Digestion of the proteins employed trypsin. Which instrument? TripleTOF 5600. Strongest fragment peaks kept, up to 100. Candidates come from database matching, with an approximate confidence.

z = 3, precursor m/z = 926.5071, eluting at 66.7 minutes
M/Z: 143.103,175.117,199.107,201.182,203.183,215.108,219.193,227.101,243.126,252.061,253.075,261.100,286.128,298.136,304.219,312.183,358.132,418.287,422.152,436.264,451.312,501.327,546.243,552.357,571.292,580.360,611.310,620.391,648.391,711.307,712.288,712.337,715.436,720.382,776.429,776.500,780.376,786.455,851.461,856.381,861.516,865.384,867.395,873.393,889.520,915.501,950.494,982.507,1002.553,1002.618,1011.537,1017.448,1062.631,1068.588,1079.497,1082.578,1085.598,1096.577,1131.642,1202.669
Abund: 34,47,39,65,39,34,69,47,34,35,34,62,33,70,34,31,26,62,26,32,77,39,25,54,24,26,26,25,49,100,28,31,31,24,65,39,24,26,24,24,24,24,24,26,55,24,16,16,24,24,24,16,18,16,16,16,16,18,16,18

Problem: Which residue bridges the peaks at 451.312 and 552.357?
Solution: The gap is 101.045, which matches threonine (T), residue mass 101.048.

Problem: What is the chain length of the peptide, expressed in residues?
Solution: 19 amino acid residues.

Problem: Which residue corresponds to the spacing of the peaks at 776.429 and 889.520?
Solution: The gap equals 113.091 and corresponds to leucine or isoleucine (L/I), which has a residue mass of 113.084.

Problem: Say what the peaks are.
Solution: 418.287 b1, 451.312 y1, 501.327 b2-H2O, 552.357 y2, 620.391 a3, 648.391 b3, 715.436 y3, 776.429 b4, 786.455 y4, 889.520 b5, 915.501 y5, 1002.618 b6, 1131.642 b7, 1202.669 b8

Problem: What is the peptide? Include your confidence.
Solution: (+304.21)-ITEQLIEAINNGDFEAYTK(+304.21) (99%)

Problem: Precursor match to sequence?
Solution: Theoretical m/z = 926.4988, thus error = +9.0 ppm.